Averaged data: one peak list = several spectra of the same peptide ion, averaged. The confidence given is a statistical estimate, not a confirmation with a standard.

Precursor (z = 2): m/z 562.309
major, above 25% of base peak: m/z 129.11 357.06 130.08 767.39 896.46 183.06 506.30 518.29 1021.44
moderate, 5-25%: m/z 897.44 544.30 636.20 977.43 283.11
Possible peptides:
#1 LNELHLQEK - probable, 90%
Modifications: none
Chemical formula: C49H82N14O16
Theoretical neutral mass: 1122.6033 Da
Residues whose order the peaks leave open: L1-N2, L4-E8
Fragment matches:
- 129.11: y1-H2O
- 357.06: b3
- 636.20: y5-H2O
- 767.39: y6
- 896.46: y7
- 897.44: y7 isotope
- 977.43: b8

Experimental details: This one is from Zea mays. Fragmentation was done with HCD. MS2 resolution: low (0.5 m/z tolerance).